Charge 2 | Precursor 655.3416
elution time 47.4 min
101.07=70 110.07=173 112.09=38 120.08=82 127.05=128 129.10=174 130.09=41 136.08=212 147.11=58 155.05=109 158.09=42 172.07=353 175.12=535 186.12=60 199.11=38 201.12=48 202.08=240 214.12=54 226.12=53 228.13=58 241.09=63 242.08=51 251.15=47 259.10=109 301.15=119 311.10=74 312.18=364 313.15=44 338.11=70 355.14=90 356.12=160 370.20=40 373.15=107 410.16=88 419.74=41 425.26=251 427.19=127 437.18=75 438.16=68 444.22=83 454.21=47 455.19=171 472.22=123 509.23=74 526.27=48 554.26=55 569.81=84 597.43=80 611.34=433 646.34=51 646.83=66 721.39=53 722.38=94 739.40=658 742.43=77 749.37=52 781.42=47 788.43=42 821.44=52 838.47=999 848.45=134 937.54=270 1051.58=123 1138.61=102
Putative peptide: GNSNVVQWLHR [0.99]
Modified residues: none; Chemical formula: C57H88N20O16; Theoretical neutral mass: 1308.6687 Da; Mass error: -0.1 ppm; Bonds covered: 9 of 10; Protein: Glutathione S-transferase domain protein (MXAN_0864, Q1DDZ8); Residues: 181-191; Precursor neutral mass: 1308.669 Da; Stretches of unproven order: G1-N2
Fragment annotation:
mz,ion
101.07,immonium Q
110.07,immonium H
112.09,immonium R-17
155.05,b2-17
158.09,y1-17
172.07,b2
175.12,y1
186.12,internal NV-28
202.08,internal NS
214.12,internal NV
228.13,internal VQ
241.09,b3-18
242.08,b3-17
251.15,internal LH
259.10,b3
301.15,internal SNV
312.18,y2
355.14,b4-18
356.12,b4-17
370.20,y5^2+
373.15,b4
419.74,y6^2+
425.26,y3
444.22,a5
454.21,b5-18
455.19,b5-17
472.22,b5
554.26,b6-17
569.81,y9^2+
611.34,y4
646.34,precursor-18^2+
646.83,precursor-17^2+
722.38,y5-17
739.40,y5
821.44,y6-17
838.47,y6
937.54,y7
1051.58,y8
1138.61,y9

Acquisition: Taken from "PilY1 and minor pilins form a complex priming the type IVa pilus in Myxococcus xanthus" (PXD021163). Sample origin: Myxococcus xanthus DK 1622. Sample conditions: strain: DK1622 derivative. The proteins underwent trypsin digestion. Recorded on Q Exactive.